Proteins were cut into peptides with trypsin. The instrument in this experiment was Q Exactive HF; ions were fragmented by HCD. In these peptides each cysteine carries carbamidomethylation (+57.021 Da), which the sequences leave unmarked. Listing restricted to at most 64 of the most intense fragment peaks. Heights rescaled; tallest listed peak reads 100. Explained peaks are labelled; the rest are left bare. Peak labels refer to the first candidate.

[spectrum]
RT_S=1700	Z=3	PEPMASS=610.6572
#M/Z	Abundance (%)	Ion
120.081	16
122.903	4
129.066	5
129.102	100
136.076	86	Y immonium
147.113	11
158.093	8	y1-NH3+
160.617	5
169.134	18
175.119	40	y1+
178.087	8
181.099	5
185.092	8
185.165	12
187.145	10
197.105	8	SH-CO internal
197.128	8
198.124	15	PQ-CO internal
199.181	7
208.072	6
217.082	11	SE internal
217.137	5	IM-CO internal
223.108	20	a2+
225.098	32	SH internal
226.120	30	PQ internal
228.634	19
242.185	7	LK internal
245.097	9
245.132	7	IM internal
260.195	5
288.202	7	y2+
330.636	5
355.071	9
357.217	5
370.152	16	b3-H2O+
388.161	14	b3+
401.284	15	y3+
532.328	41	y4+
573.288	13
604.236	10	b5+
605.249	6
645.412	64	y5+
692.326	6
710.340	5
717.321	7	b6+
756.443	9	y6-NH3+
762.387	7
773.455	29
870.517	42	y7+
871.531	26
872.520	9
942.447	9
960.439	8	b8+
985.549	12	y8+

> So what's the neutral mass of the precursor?
The value is 1828.950 Da, the product of (m/z − 1.00728) and 3.

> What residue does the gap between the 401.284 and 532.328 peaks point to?
The distance between the peaks is 131.044, which fits the residue mass of methionine (M), 131.040.

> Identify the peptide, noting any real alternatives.
YSHSELKDPQIMLLR
P(correct): 0.99

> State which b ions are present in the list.
b3, b5, b6 and b8.

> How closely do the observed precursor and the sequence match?
The m/z should be 610.6575 in theory, so the error is -0.4 ppm.

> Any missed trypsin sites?
Yes; the enzyme missed 1, after K7.